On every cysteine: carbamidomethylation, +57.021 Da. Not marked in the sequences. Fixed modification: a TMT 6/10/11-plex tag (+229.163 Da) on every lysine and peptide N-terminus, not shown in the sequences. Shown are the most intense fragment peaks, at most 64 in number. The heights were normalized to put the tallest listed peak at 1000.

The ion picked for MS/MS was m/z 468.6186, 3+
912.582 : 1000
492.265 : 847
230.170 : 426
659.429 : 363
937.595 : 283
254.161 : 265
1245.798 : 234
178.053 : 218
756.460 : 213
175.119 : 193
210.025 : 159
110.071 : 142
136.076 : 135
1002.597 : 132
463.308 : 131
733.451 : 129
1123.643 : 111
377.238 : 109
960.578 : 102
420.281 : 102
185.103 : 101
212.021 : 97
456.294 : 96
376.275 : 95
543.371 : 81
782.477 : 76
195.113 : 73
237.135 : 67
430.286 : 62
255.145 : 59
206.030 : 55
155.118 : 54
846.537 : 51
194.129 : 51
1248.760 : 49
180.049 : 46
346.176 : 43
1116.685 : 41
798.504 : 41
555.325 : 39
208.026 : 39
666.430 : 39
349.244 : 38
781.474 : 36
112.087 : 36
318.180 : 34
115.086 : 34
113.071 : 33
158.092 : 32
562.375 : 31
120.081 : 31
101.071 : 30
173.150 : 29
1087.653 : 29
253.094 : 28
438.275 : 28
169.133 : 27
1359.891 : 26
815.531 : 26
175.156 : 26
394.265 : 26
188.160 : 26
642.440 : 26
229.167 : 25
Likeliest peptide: FDPRPVSK
Conf.: 0.99
Modifications: only the fixed ones
Molecular formula: C59[13C]8H108N14[15N]2O16
Precursor mass error: +0.1 ppm
Intensity explained: 43%
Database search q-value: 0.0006
Protein: Transport and Golgi organization protein 2 homolog (TANGO2, Q6ICL3)
Protein's organism: Homo sapiens
Neutral mass: 1402.834 Da
Fragment annotation: {"112.09": "imm(R-NH3)", "120.08": "imm(F)", "230.17": "intact tag", "349.24": "a1", "376.28": "y1", "377.24": "b1", "463.31": "y2", "492.27": "b2", "562.38": "y3", "659.43": "y4", "798.50": "y5-NH3", "815.53": "y5", "912.58": "y6"}

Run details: Taxon: Homo sapiens. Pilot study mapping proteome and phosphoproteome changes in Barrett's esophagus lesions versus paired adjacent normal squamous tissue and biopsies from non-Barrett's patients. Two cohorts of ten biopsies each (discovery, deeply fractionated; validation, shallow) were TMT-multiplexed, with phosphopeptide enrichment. Proteins were cut into peptides with trypsin. Acquisition was done on Q Exactive HF-X. The peak lists were processed by MaxQuant, which moves fragments of known charge to their 1+ m/z.